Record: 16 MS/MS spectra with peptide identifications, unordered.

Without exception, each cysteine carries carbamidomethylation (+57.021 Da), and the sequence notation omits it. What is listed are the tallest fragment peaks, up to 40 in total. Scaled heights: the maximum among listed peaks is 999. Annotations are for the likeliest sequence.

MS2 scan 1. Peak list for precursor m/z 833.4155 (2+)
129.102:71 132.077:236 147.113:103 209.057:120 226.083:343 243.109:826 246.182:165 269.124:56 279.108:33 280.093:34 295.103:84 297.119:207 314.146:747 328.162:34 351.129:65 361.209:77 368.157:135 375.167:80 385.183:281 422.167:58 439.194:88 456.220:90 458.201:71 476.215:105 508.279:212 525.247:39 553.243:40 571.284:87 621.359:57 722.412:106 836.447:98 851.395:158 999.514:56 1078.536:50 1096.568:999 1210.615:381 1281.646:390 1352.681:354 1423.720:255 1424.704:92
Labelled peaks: y1-H2O+ = 129.102 | y1+ = 147.113 | b2-NH3+ = 226.083 | b2+ = 243.109 | y2+ = 246.182 | b3-NH3+ = 297.119 | b3+ = 314.146 | AAAN internal = 328.162 | y3+ = 361.209 | b4-NH3+ = 368.157 | NPY internal = 375.167 | b4+ = 385.183 | b5-NH3+ = 439.194 | b5+ = 456.220 | PYNT internal = 476.215 | y4+ = 508.279 | b6-NH3+ = 553.243 | y5+ = 621.359 | y6+ = 722.412 | y7+ = 836.447 | y8+ = 999.514 | y9+ = 1096.568 | y10+ = 1210.615 | y11+ = 1281.646 | y12+ = 1352.681 | y13+ = 1423.720
Potential peptides:
* NQAAANPYNTIFDVK, probability 99%
Molecular formula: C74H112N20O24
Explained intensity: 84%
Observed mass: 1664.816 Da

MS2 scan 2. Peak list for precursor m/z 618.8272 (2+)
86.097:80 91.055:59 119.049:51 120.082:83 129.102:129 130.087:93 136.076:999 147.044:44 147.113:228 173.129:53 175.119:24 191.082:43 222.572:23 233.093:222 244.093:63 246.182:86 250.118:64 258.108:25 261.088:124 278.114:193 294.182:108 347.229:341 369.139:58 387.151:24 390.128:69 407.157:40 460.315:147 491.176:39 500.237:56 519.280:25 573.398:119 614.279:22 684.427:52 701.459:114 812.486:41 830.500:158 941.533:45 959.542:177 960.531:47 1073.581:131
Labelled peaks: immonium L/I = 86.097 | y1-H2O+ = 129.102 | y1-NH3+ = 130.087 | immonium Y = 136.076 | y1+ = 147.113 | NE internal = 244.093 | y2+ = 246.182 | a2+ = 250.118 | EQ internal = 258.108 | b2-NH3+ = 261.088 | b2+ = 278.114 | y3+ = 347.229 | EEQ-H2O internal = 369.139 | EEQ internal = 387.151 | b3-NH3+ = 390.128 | b3+ = 407.157 | y4+ = 460.315 | EEQL internal = 500.237 | y5+ = 573.398 | y6-NH3+ = 684.427 | y6+ = 701.459 | y7-H2O+ = 812.486 | y7+ = 830.500 | y8-H2O+ = 941.533 | y8+ = 959.542 | y9+ = 1073.581
Potential peptides:
* YNEEQLITVK, probability 99%
Molecular formula: C55H89N13O19
Explained intensity: 81%
Taxon: Verticillium dahliae
Observed mass: 1235.640 Da

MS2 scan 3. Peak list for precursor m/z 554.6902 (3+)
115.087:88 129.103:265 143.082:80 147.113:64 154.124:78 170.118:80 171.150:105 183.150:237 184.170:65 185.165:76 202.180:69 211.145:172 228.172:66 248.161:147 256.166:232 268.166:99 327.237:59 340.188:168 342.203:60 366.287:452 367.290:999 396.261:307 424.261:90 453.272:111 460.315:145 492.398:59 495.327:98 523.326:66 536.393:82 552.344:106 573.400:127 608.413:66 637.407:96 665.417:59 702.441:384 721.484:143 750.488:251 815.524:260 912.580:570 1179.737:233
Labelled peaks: a2+ = 115.087 | y1-H2O+ = 129.103 | b2+ = 143.082 | y1+ = 147.113 | a3+ = 228.172 | y2+ = 248.161 | b3+ = 256.166 | PGI internal = 268.166 | PLE internal = 340.188 | EIV internal = 342.203 | KPGI internal = 396.261 | IPLE internal = 453.272 | y4+ = 460.315 | PLEIV internal = 552.344 | y5+ = 573.400 | b7+ = 637.407 | y6+ = 702.441 | b8+ = 750.488 | y7+ = 815.524 | y8+ = 912.580 | y11+ = 1179.737
Potential peptides:
* AALVKPGIPLEIVLTK, probability 99%
Molecular formula: C79H140N18O20
Explained intensity: 56%
Observed mass: 1661.049 Da

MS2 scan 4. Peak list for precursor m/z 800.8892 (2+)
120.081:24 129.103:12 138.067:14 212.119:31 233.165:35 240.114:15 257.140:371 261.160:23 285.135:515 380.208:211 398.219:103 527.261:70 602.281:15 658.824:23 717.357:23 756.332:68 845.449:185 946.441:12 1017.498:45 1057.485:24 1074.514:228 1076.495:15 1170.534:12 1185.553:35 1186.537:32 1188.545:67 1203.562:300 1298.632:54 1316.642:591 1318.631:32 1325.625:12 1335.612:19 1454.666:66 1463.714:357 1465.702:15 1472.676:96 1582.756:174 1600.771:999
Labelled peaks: immonium F = 120.081 | y1-H2O+ = 129.103 | FI-CO internal = 233.165 | a2+ = 257.140 | FI internal = 261.160 | b2+ = 285.135 | b3-H2O+ = 380.208 | b3+ = 398.219 | b4+ = 527.261 | y11++ = 602.281 | y12++ = 658.824 | b7+ = 756.332 | y7+ = 845.449 | y9+ = 1017.498 | y10-NH3+ = 1057.485 | y10+ = 1074.514 | y11-H2O+ = 1185.553 | y11-NH3+ = 1186.537 | y11+ = 1203.562 | y12-H2O+ = 1298.632 | y12+ = 1316.642 | b12+ = 1325.625 | b13+ = 1454.666 | y13+ = 1463.714 | precursor+ = 1600.771
Potential peptides:
* HFIEGGDLGNREEK, probability 99%
Molecular formula: C68H105N21O24
Explained intensity: 89%
Observed mass: 1599.764 Da

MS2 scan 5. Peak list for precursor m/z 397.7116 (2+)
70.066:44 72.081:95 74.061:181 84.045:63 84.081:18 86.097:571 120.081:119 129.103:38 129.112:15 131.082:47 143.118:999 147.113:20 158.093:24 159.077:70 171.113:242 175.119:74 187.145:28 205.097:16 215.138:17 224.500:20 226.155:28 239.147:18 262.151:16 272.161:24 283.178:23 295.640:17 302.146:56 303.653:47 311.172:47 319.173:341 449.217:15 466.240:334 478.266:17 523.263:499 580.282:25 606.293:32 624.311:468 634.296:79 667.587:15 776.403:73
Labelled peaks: immonium T = 74.061 | immonium L/I = 86.097 | immonium F = 120.081 | immonium R = 129.112 | TG-CO internal = 131.082 | a2+ = 143.118 | y1-NH3+ = 158.093 | TG internal = 159.077 | b2+ = 171.113 | y1+ = 175.119 | LT-CO internal = 187.145 | GF internal = 205.097 | LT internal = 215.138 | y2+ = 262.151 | b3+ = 272.161 | y3-NH3+ = 302.146 | y6-H2O++ = 303.653 | b4-H2O+ = 311.172 | y3+ = 319.173 | y4-NH3+ = 449.217 | y4+ = 466.240 | y5+ = 523.263 | y6+ = 624.311
Potential peptides:
* GLTGFGSR, probability 99%
Molecular formula: C34H55N11O11
Explained intensity: 87%
Observed mass: 793.409 Da

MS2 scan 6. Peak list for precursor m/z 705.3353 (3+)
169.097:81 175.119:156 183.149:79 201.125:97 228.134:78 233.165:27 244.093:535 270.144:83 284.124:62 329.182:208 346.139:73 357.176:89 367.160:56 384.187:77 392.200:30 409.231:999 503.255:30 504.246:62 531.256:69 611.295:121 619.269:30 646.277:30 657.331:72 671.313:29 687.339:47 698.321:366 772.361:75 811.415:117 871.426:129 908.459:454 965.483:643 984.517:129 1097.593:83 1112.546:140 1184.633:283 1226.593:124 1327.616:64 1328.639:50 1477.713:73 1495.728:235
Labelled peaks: PA internal = 169.097 | y1+ = 175.119 | LS internal = 201.125 | b3+ = 244.093 | PAT internal = 270.144 | DPA internal = 284.124 | a4+ = 329.182 | b4+ = 357.176 | PATN internal = 384.187 | y3-NH3+ = 392.200 | y3+ = 409.231 | b5+ = 504.246 | PATNF internal = 531.256 | y5+ = 611.295 | b6+ = 619.269 | y6+ = 698.321 | y7+ = 811.415 | y8+ = 908.459 | y9+ = 965.483 | y10+ = 1112.546 | y11+ = 1226.593 | y14-H2O+ = 1477.713 | y14+ = 1495.728
Potential peptides:
* AGDLFDPATNFGPLSSDPHR, probability 99%
Molecular formula: C93H136N26O31
Explained intensity: 78%
Taxon: Verticillium dahliae
Observed mass: 2112.984 Da

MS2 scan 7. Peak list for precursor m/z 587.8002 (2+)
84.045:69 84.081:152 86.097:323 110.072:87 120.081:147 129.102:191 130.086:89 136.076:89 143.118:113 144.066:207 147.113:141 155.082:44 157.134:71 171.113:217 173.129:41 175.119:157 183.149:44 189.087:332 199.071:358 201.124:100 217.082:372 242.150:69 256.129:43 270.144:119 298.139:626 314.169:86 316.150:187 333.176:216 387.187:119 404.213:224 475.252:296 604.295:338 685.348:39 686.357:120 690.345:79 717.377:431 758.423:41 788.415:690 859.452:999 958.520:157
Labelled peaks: immonium E-H2O = 84.045 | immonium K-NH3 = 84.081 | immonium L/I = 86.097 | y1-H2O+ = 129.102 | y1-NH3+ = 130.086 | VA-CO internal = 143.118 | y1+ = 147.113 | VA internal = 171.113 | TV-CO internal = 173.129 | a2+ = 189.087 | b2-H2O+ = 199.071 | TV internal = 201.124 | b2+ = 217.082 | VAA internal = 242.150 | b3-H2O+ = 298.139 | ALE internal = 314.169 | b3+ = 316.150 | y3+ = 333.176 | b4+ = 387.187 | y4+ = 404.213 | y5+ = 475.252 | y6+ = 604.295 | y7+ = 717.377 | y8+ = 788.415 | y9+ = 859.452 | y10+ = 958.520
Potential peptides:
* DTVAALEAAGEK, probability 99%
Molecular formula: C49H83N13O20
Explained intensity: 84%
Taxon: Verticillium dahliae
Observed mass: 1173.586 Da

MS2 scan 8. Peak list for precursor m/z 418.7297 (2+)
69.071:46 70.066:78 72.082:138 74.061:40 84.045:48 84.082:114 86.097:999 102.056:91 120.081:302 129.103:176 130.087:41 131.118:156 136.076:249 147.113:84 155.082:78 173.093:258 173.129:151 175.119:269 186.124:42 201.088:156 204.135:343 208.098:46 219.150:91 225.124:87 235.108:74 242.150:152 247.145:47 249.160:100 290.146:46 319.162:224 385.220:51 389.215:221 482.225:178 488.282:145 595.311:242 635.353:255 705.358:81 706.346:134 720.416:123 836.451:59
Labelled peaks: immonium Q-NH3 = 84.045 | immonium K-NH3 = 84.082 | immonium L/I = 86.097 | y1-H2O+ = 129.103 | y1-NH3+ = 130.087 | immonium Y = 136.076 | y1+ = 147.113 | y2-H2O+ = 186.124 | y2+ = 204.135 | b2-NH3+ = 225.124 | b2+ = 242.150 | y3+ = 319.162 | y4+ = 482.225 | y5+ = 595.311 | y6-H2O+ = 705.358 | y6-NH3+ = 706.346 | precursor+ = 836.451
Potential peptides:
* IQLYDGK, probability 99%
Molecular formula: C38H61N9O12
Explained intensity: 52%
Observed mass: 835.445 Da

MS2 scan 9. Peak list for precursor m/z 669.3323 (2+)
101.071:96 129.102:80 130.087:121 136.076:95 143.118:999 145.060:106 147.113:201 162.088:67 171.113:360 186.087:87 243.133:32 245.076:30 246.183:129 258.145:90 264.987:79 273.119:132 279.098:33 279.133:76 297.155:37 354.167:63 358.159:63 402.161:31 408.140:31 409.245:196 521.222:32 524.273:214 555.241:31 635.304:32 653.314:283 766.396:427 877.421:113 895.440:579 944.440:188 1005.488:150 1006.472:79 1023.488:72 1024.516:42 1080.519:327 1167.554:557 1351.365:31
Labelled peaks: immonium Q = 101.071 | y1-H2O+ = 129.102 | y1-NH3+ = 130.087 | immonium Y = 136.076 | a2+ = 143.118 | SG internal = 145.060 | y1+ = 147.113 | b2+ = 171.113 | GQ internal = 186.087 | EL internal = 243.133 | ED internal = 245.076 | y2+ = 246.183 | b3+ = 258.145 | SGQ internal = 273.119 | DY internal = 279.098 | b4-H2O+ = 297.155 | LED internal = 358.159 | SGQE internal = 402.161 | EDY internal = 408.140 | y3+ = 409.245 | LEDY internal = 521.222 | y4+ = 524.273 | b6-NH3+ = 555.241 | y5-H2O+ = 635.304 | y5+ = 653.314 | y6+ = 766.396 | y7-H2O+ = 877.421 | y7+ = 895.440 | y8-H2O+ = 1005.488 | y8-NH3+ = 1006.472 | y8+ = 1023.488 | y9+ = 1080.519 | y10+ = 1167.554
Potential peptides:
* GLSGQELEDYVK, probability 99%
Molecular formula: C58H92N14O22
Explained intensity: 91%
Observed mass: 1336.650 Da

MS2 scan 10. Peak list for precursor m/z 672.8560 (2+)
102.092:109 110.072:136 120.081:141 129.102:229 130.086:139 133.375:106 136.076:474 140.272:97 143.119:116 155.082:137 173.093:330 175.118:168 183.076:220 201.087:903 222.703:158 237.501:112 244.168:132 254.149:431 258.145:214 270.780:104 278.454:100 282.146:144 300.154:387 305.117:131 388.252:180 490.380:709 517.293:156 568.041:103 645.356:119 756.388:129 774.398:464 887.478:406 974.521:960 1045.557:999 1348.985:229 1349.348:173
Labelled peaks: y1-H2O+ = 129.102 | y1-NH3+ = 130.086 | a2+ = 173.093 | b2-H2O+ = 183.076 | b2+ = 201.087 | y2-NH3+ = 258.145 | b3-H2O+ = 282.146 | b3+ = 300.154 | y3+ = 388.252 | y4+ = 517.293 | y5+ = 645.356 | y6-H2O+ = 756.388 | y6+ = 774.398 | y7+ = 887.478 | y8+ = 974.521 | y9+ = 1045.557
Potential peptides:
* EAVASLEQELQK, probability 99%
Molecular formula: C57H97N15O22
Explained intensity: 61%
Observed mass: 1343.697 Da

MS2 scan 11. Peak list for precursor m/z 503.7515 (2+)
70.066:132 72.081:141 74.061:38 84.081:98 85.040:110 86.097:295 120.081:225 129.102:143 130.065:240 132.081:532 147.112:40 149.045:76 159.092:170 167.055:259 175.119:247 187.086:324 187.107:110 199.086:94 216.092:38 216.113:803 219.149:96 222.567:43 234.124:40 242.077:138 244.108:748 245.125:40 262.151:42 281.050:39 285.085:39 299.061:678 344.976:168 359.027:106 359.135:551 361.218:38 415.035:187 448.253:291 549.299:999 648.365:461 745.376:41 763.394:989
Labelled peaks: immonium V = 72.081 | immonium T = 74.061 | immonium W = 159.092 | y1+ = 175.119 | SV internal = 187.107 | a2+ = 216.113 | b2+ = 244.108 | y2-NH3+ = 245.125 | y2+ = 262.151 | b3+ = 359.135 | y3+ = 361.218 | y4+ = 448.253 | y5+ = 549.299 | y6+ = 648.365 | y7+ = 763.394
Potential peptides:
* GWDVTSVSR, probability 99%
Molecular formula: C43H67N13O15
Explained intensity: 58%
Taxon: Verticillium dahliae
Observed mass: 1005.488 Da

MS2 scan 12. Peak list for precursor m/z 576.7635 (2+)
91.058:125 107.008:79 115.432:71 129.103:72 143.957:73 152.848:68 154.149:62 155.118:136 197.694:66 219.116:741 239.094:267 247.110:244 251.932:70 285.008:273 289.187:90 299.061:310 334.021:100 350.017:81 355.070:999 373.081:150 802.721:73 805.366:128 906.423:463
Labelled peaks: y1-H2O+ = 129.103 | a2+ = 219.116 | b2+ = 247.110 | y3+ = 289.187 | y8+ = 805.366 | y9+ = 906.423
Potential peptides:
* M(+15.99)VTSDQADAAK, probability 90%
Molecular formula: C45H77N13O20S
Explained intensity: 37%
Taxon: Verticillium dahliae
Observed mass: 1151.512 Da

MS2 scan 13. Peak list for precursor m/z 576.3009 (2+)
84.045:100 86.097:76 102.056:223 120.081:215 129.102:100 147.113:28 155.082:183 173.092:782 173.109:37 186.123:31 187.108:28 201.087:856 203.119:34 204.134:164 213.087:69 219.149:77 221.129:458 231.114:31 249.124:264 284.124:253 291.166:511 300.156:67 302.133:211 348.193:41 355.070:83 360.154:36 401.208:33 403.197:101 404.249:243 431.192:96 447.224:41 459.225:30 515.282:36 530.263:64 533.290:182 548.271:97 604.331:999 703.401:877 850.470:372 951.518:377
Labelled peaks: immonium E-H2O = 84.045 | immonium L/I = 86.097 | immonium E = 102.056 | immonium F = 120.081 | y1-H2O+ = 129.102 | y1+ = 147.113 | a2+ = 173.092 | y2-H2O+ = 186.123 | y2-NH3+ = 187.108 | b2+ = 201.087 | y2+ = 204.134 | TF-CO internal = 221.129 | TF-H2O internal = 231.114 | TF internal = 249.124 | b3-H2O+ = 284.124 | y3+ = 291.166 | VAE internal = 300.156 | b3+ = 302.133 | TFV internal = 348.193 | y4+ = 404.249 | b4-H2O+ = 431.192 | FVAE internal = 447.224 | y5-H2O+ = 515.282 | b5-H2O+ = 530.263 | y5+ = 533.290 | b5+ = 548.271 | y6+ = 604.331 | y7+ = 703.401 | y8+ = 850.470 | y9+ = 951.518
Potential peptides:
* AETFVAEISGK, probability 99%
Molecular formula: C51H82N12O18
Explained intensity: 92%
Observed mass: 1150.587 Da

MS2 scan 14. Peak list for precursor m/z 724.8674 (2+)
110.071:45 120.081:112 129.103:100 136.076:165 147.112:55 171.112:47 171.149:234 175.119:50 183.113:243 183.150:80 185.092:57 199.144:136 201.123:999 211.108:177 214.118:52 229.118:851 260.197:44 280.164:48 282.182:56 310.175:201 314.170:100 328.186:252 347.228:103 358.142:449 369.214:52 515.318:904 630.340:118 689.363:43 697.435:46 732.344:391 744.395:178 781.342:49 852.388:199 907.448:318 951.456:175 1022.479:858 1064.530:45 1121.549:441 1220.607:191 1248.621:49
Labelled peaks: y1-H2O+ = 129.103 | immonium Y = 136.076 | y1+ = 147.112 | VV-CO internal = 171.149 | VV internal = 199.144 | a2+ = 201.123 | b2-H2O+ = 211.108 | b2+ = 229.118 | y2+ = 260.197 | b3-H2O+ = 310.175 | VVD internal = 314.170 | b3+ = 328.186 | y3+ = 347.228 | PASL internal = 369.214 | y5+ = 515.318 | y6+ = 630.340 | y7+ = 744.395 | y8+ = 907.448 | y9+ = 1022.479 | y10+ = 1121.549 | y11+ = 1220.607
Potential peptides:
* EVVVDYNDPASLK, probability 99%
Molecular formula: C64H101N15O23
Explained intensity: 74%
Observed mass: 1447.720 Da

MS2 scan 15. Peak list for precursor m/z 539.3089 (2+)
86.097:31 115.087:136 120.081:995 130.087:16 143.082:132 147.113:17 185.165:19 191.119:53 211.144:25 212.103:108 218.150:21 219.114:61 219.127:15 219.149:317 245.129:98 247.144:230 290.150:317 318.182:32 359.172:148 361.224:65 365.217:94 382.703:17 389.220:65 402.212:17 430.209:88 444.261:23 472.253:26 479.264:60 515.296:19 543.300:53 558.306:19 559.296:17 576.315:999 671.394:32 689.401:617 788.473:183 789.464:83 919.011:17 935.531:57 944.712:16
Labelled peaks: immonium L/I = 86.097 | a2+ = 115.087 | immonium F = 120.081 | y1-NH3+ = 130.087 | b2+ = 143.082 | y1+ = 147.113 | AF-CO internal = 191.119 | LP internal = 211.144 | PN internal = 212.103 | y2+ = 218.150 | AF internal = 219.114 | FV-CO internal = 219.149 | FV internal = 247.144 | b3+ = 290.150 | AFV internal = 318.182 | PNF internal = 359.172 | a4+ = 361.224 | y3+ = 365.217 | b4+ = 389.220 | PNFA internal = 430.209 | LPNF internal = 472.253 | y4+ = 479.264 | y5-NH3+ = 559.296 | y5+ = 576.315 | y6+ = 689.401 | y7+ = 788.473 | y8+ = 935.531
Potential peptides:
* AAFVLPNFAK, probability 99%
Molecular formula: C53H80N12O12
Explained intensity: 92%
Taxon: Verticillium dahliae
Observed mass: 1076.603 Da

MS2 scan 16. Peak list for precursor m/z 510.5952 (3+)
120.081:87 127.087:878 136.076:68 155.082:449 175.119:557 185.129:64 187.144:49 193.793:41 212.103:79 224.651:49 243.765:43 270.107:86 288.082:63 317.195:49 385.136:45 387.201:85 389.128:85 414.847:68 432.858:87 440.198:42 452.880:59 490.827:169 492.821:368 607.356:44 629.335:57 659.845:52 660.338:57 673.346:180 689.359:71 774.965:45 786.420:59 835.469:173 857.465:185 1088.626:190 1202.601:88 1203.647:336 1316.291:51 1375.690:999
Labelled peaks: immonium F = 120.081 | a2+ = 127.087 | b2+ = 155.082 | y1+ = 175.119 | IA internal = 185.129 | b3+ = 212.103 | PGD internal = 270.107 | GDD internal = 288.082 | PGDD internal = 385.136 | y3+ = 387.201 | GDDT internal = 389.128 | y11++ = 659.845 | y5-NH3+ = 673.346 | y6-NH3+ = 786.420 | y7-NH3+ = 857.465 | y9+ = 1088.626 | y10+ = 1203.647 | y12+ = 1375.690
Potential peptides:
* GPGDDTIALFRPDR, probability 90%
Molecular formula: C66H104N20O22
Explained intensity: 73%
Taxon: Verticillium dahliae
Observed mass: 1528.764 Da

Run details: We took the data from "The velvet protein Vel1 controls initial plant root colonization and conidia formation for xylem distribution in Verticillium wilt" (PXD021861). The sample material stems from Verticillium dahliae JR2. The study characterises the four velvet proteins of the plant-pathogenic fungus Verticillium dahliae (Vel1, Vel2, Vel3, Vos1) in development, secondary metabolism and tomato infection. For the proteomics part, GFP-tagged velvet proteins were affinity-purified from vegetative mycelium with GFP-Trap beads and compared with free GFP and wild-type controls to find interaction partners. Digest: trypsin. The mass spectrometer was Q Exactive HF. Charge deconvolution was applied to those fragments whose charge was readable.